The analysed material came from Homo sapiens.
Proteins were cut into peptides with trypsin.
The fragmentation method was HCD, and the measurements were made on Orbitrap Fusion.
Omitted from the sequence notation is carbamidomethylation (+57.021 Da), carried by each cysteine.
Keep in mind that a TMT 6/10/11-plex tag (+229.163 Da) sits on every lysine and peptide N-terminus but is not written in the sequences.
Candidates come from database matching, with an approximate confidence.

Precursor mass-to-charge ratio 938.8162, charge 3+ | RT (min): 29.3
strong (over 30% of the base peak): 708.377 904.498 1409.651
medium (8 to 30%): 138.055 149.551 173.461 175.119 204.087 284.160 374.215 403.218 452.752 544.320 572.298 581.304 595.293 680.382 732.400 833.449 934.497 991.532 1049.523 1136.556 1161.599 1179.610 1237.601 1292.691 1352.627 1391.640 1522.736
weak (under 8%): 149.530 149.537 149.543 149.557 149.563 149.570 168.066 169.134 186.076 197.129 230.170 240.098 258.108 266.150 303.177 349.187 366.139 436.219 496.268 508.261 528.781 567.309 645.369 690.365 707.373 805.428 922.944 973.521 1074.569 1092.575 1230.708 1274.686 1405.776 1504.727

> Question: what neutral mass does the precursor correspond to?
First m/z − 1.00728, then × 3: 2813.427 Da.

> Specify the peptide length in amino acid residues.
Length: 25 residues.

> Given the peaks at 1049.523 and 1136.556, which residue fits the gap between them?
The distance between the peaks is 87.033, which fits the residue mass of serine (S), 87.032.

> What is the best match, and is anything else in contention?
1. YDSIPVSTSLLGDTSDTTSTGLAQR 0.99

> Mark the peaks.
169.13: int. PV-CO; 175.12: y1; 197.13: int. PV; 230.17: cleaved tag; 266.15: int. PVS-H2O; 284.16: int. PVS; 303.18: y2; 374.22: y3; 508.26: b2; 544.32: y5; 595.29: b3; 645.37: y6; 680.38: a4; 690.37: b4-H2O; 708.38: b4; 732.40: y7; 805.43: b5; 833.45: y8; 904.50: b6; 934.50: y9; 973.52: b7-H2O; 991.53: b7; 1049.52: y10; 1074.57: b8-H2O; 1092.58: b8; 1136.56: y11; 1161.60: b9-H2O; 1179.61: b9; 1237.60: y12; 1274.69: b10-H2O; 1292.69: b10; 1352.63: y13; 1391.64: y14-H2O; 1405.78: b11; 1409.65: y14; 1504.73: y15-H2O; 1522.74: y15

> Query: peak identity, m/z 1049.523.
Peak m/z 1049.523 -> y10: the last 10 residues (DTTSTGLAQR), charge 1+.